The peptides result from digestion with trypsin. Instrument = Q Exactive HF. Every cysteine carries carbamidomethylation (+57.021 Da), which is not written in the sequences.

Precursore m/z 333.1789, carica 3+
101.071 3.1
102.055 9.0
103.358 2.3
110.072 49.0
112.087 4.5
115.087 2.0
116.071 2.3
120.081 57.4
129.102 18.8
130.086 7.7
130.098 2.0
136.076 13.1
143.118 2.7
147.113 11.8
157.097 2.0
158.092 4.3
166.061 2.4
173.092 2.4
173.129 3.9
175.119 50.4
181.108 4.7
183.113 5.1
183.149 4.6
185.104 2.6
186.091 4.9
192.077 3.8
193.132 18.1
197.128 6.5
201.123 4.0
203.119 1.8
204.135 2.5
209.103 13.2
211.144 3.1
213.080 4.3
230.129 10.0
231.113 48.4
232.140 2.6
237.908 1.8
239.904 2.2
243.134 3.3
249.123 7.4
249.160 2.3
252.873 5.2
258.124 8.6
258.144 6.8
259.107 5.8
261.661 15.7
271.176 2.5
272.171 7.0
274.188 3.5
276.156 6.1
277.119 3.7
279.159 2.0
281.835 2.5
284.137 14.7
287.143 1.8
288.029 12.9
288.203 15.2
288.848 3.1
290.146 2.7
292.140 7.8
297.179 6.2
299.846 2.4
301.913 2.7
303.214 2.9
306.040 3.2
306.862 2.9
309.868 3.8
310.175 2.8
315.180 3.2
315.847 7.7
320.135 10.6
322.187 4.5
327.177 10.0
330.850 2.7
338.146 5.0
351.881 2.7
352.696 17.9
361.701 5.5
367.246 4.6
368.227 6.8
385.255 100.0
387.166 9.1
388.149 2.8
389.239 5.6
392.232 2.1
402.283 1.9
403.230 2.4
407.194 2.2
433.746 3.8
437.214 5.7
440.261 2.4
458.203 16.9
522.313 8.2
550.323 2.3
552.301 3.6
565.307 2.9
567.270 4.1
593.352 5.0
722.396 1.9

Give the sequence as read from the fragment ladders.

Neutral precursor mass: 996.515 Da, from m/z 333.1789 at charge 3+.

Starting from water plus a proton (19.018), the y series reads from the C-terminus:
y1 175.119: +156.101 = R
y2 288.203: +113.084 = L/I
y3 385.255: +97.052 = P
y4 522.313: +137.058 = H
y5 593.352: +71.039 = A
y6 722.396: +129.044 = E
Last y -> MH+ (whole peptide): 275.13 = a gap consistent with F + Q, or K + M(+15.99)

From these steps alone: (275.13 Da)EAHPLR. Any L could be I.

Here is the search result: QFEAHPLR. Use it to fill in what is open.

Gap 275.13 -> QF (275.127)
Whole peptide: calculated 996.514 Da, measured 996.515.

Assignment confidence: 99%
What each peak is:
m/z 101.071: a1
m/z 102.055: imm E
m/z 110.072: imm H
m/z 112.087: imm R-NH3
m/z 120.081: imm F
m/z 158.092: y1-NH3
m/z 175.119: y1
m/z 181.108: internal-AH-CO
m/z 183.149: internal-PL-CO
m/z 193.132: y3^2
m/z 209.103: internal-AH
m/z 211.144: internal-PL
m/z 249.123: internal-FE-CO
m/z 258.124: b2-H2O
m/z 259.107: b2-NH3
m/z 261.661: y4^2
m/z 271.176: y2-NH3
m/z 277.119: internal-FE
m/z 288.203: y2
m/z 297.179: y5^2
m/z 320.135: internal-EAH-H2O
m/z 327.177: parent-H2O^3
m/z 338.146: internal-EAH
m/z 352.696: y6-H2O^2
m/z 361.701: y6^2
m/z 367.246: y3-H2O
m/z 368.227: y3-NH3
m/z 385.255: y3
m/z 387.166: b3-H2O
m/z 388.149: b3-NH3
m/z 458.203: b4-H2O
m/z 522.313: y4
m/z 593.352: y5
m/z 722.396: y6